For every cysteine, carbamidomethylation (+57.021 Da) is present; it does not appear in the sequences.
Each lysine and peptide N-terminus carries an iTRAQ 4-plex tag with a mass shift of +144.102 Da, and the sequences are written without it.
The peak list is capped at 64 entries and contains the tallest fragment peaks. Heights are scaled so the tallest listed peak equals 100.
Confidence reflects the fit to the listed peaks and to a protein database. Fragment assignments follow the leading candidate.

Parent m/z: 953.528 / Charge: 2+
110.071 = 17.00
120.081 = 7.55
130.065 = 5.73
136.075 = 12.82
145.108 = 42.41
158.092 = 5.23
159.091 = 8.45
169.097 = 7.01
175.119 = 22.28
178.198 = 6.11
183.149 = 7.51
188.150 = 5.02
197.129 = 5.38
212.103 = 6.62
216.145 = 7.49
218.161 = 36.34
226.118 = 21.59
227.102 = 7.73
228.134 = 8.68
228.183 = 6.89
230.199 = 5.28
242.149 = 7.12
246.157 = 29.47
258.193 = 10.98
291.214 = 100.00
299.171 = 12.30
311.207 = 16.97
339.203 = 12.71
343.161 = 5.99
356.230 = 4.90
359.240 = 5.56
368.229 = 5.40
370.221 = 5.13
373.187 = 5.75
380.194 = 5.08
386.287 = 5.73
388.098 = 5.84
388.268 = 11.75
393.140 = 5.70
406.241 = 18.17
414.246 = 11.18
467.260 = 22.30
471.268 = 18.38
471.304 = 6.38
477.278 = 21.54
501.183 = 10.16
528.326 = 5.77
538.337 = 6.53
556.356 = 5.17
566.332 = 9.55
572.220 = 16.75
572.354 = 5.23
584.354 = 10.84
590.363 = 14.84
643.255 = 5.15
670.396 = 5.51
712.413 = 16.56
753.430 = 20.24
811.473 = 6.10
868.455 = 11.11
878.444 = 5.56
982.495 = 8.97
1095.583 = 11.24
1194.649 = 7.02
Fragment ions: 291.214 [y1 +K], 406.241 [y2 +D], 477.278 [y3 +A], 590.363 [y4 +L], 753.430 [y5 +Y], 868.455 [y6 +D], 982.495 [y7 +N], 1095.583 [y8 +L], 1194.649 [y9 +V], 246.157 [b1 +T], 414.246 [b3 +PA], 471.268 [b4 +G], 584.354 [b5 +L], 712.413 [b6 +Q], 811.473 [b7 +V], 572.354 [y4-18], 218.161 [a1], 556.356 [a5], 169.097 [PA internal], 226.118 [PAG internal], 228.134 [QV internal], 242.149 [LQ internal], 299.171 [GLQ internal], 339.203 [PAGL internal], 343.161 [LND internal], 393.140 [NDY internal], 467.260 [PAGLQ internal], 566.332 [PAGLQV internal], 136.075 [immonium Y], 145.108 [intact tag]
Interpretation: TPAGLQVLNDYLADK
Match probability: 99%
Could also be: n/a
Mods: only the fixed ones; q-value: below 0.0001; Measured neutral mass: 1905.041 Da; Order not shown by the fragments: P2-A3

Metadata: Sample species: Mus musculus. Recorded for this sample: material: sperm; itraq mix: Cmtm4 knockout and wild type. Enzymatic digestion was performed using trypsin. Acquired on Q Exactive.